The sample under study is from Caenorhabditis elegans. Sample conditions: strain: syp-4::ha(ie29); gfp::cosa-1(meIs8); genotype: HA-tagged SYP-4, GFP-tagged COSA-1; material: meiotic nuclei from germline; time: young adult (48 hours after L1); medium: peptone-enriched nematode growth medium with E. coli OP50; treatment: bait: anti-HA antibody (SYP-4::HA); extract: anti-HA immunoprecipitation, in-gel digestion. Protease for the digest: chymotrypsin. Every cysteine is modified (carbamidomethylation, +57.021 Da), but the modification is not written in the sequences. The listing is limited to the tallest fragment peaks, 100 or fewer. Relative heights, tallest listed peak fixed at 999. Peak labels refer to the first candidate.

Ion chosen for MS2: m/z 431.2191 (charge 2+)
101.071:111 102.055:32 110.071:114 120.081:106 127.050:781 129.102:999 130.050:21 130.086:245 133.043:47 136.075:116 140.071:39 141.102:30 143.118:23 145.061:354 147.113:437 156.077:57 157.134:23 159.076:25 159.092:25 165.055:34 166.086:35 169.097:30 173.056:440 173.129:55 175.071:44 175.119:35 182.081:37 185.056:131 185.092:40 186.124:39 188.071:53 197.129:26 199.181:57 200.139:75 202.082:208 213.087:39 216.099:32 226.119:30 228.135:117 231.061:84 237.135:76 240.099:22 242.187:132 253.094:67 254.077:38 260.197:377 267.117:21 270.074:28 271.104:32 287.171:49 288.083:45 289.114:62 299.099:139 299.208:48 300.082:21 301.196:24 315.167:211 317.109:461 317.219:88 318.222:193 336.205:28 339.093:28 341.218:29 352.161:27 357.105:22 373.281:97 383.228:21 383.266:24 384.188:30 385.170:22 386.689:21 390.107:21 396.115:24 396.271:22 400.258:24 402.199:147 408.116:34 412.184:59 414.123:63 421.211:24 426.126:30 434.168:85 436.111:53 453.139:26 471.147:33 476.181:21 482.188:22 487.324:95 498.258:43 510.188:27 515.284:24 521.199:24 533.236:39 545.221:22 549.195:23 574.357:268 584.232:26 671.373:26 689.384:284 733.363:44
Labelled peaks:
  129.102 y1-H2O+
  317.109 internal-DSN
  173.056 b2+
  147.113 y1+
  260.197 y2+
  145.061 a2+
  689.384 y6+
  574.357 y5+
  130.086 y1-NH3+
  315.167 internal-SNL
  299.099 internal-DSN-H2O
  242.187 y2-H2O+
  373.281 y3+
  487.324 y4+
  288.083 b3+
  471.147 b5-H2O+
  341.218 internal-NLI
  270.074 b3-H2O+
  584.232 b6-H2O+
  671.373 y6-H2O+
  357.105 b4-H2O+
Plausible peptides:
  GDDSNLIK (99%)
Monoisotopic mass: 860.4240 Da
Cleavages seen: 6 of 7
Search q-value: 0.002
Peptide ends: one end was not made by the enzyme
Residues the ladder does not order: G1-D2